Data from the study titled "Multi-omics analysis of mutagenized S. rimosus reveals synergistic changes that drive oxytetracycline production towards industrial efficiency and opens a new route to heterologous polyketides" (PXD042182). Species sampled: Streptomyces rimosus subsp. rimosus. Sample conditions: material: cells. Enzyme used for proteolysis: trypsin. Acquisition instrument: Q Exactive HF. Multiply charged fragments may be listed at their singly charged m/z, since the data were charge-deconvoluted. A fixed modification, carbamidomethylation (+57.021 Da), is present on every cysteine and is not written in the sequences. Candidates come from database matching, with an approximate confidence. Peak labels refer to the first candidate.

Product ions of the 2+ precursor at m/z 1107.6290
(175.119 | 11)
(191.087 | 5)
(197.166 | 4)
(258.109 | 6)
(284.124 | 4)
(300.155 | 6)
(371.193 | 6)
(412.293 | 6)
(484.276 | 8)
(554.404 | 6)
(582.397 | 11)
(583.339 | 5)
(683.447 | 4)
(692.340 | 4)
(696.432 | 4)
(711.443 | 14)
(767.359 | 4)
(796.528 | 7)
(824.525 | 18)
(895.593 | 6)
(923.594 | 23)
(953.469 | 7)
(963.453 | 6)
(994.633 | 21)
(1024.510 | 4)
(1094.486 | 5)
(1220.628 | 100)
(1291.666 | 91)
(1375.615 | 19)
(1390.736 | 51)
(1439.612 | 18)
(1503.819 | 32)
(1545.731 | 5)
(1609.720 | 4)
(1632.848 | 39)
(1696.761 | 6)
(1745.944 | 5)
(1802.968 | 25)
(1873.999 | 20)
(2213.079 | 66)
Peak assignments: y1 (175.119); GLE internal (300.155); AGLE internal (371.193); b4 (412.293); a6 (554.404); b6 (582.397); a7 (683.447); b7 (711.443); a8 (796.528); b8 (824.525); a9 (895.593); b9 (923.594); y8 (953.469); b10 (994.633); y9 (1024.510); y11 (1220.628); y12 (1291.666); y13 (1390.736); y14 (1503.819); y15 (1632.848); y16 (1745.944); y17 (1802.968); y18 (1873.999)
Interpretation: KVLAGLELVAPVASVTNEFTR (99%)
Modified residues: none
Calculated mass: 2213.2420 Da
Explained intensity: 75%
Cleavages seen: 11 of 20
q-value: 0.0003
Protein: D-lactate dehydrogenase (cytochrome) (SRIMR7_04535, A0ABY3YUR1)
Residues: 378-398
Taxon: Streptomyces rimosus
Measured neutral mass: 2213.243 Da
Residues whose order the peaks leave open: K1-L3, P11-V12, S14-T20